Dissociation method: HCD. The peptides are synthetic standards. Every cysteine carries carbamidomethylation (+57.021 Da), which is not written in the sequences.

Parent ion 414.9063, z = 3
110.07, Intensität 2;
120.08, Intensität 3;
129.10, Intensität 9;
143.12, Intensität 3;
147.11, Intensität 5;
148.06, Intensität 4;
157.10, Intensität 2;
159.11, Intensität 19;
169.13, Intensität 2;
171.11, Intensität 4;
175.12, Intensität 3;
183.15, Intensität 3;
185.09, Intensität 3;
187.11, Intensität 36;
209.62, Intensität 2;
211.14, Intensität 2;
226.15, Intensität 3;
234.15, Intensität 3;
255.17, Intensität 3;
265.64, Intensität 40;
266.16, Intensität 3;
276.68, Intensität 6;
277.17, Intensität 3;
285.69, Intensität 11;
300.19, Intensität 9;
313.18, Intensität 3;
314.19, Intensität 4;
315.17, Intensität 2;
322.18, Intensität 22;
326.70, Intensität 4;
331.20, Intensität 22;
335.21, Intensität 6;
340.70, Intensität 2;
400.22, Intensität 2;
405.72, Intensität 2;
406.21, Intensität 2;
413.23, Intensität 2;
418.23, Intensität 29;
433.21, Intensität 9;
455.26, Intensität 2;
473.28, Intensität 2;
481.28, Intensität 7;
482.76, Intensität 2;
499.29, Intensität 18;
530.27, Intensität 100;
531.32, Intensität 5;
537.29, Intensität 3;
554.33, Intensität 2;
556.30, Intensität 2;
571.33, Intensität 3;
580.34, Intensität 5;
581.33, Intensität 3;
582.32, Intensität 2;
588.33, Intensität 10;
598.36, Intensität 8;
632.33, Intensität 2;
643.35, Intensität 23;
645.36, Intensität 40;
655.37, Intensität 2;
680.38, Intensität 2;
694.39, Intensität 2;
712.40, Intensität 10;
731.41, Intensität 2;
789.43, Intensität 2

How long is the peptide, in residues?
Number of residues: 13.

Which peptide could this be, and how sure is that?
1. TPKATVGGLSPSK, 99%

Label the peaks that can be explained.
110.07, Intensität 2 [unknown];
120.08, Intensität 3 [unknown];
129.10, Intensität 9 [y1-H2O+];
143.12, Intensität 3 [unknown];
147.11, Intensität 5 [y1+];
148.06, Intensität 4 [unknown];
157.10, Intensität 2 [y3-H2O++];
159.11, Intensität 19 [unknown];
169.13, Intensität 2 [unknown];
171.11, Intensität 4 [a2+];
175.12, Intensität 3 [unknown];
183.15, Intensität 3 [unknown];
185.09, Intensität 3 [unknown];
187.11, Intensität 36 [unknown];
209.62, Intensität 2 [y4++];
211.14, Intensität 2 [unknown];
226.15, Intensität 3 [unknown];
234.15, Intensität 3 [y2+];
255.17, Intensität 3 [unknown];
265.64, Intensität 40 [unknown];
266.16, Intensität 3 [y5++];
276.68, Intensität 6 [unknown];
277.17, Intensität 3 [unknown];
285.69, Intensität 11 [unknown];
300.19, Intensität 9 [unknown];
313.18, Intensität 3 [unknown];
314.19, Intensität 4 [unknown];
315.17, Intensität 2 [int. TVGG];
322.18, Intensität 22 [unknown];
326.70, Intensität 4 [unknown];
331.20, Intensität 22 [y3+];
335.21, Intensität 6 [unknown];
340.70, Intensität 2 [unknown];
400.22, Intensität 2 [y4-H2O+];
405.72, Intensität 2 [unknown];
406.21, Intensität 2 [unknown];
413.23, Intensität 2 [unknown];
418.23, Intensität 29 [y4+];
433.21, Intensität 9 [unknown];
455.26, Intensität 2 [unknown];
473.28, Intensität 2 [unknown];
481.28, Intensität 7 [b5-H2O+];
482.76, Intensität 2 [unknown];
499.29, Intensität 18 [b5+];
530.27, Intensität 100 [unknown];
531.32, Intensität 5 [unknown];
537.29, Intensität 3 [unknown];
554.33, Intensität 2 [int. PKATVG];
556.30, Intensität 2 [unknown];
571.33, Intensität 3 [y12++];
580.34, Intensität 5 [b6-H2O+];
581.33, Intensität 3 [b6-NH3+];
582.32, Intensität 2 [unknown];
588.33, Intensität 10 [y6+];
598.36, Intensität 8 [b6+];
632.33, Intensität 2 [unknown];
643.35, Intensität 23 [unknown];
645.36, Intensität 40 [y7+];
655.37, Intensität 2 [b7+];
680.38, Intensität 2 [unknown];
694.39, Intensität 2 [b8-H2O+];
712.40, Intensität 10 [b8+];
731.41, Intensität 2 [unknown];
789.43, Intensität 2 [unknown]

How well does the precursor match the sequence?
Error -0.7 ppm vs. calculated m/z 414.9066.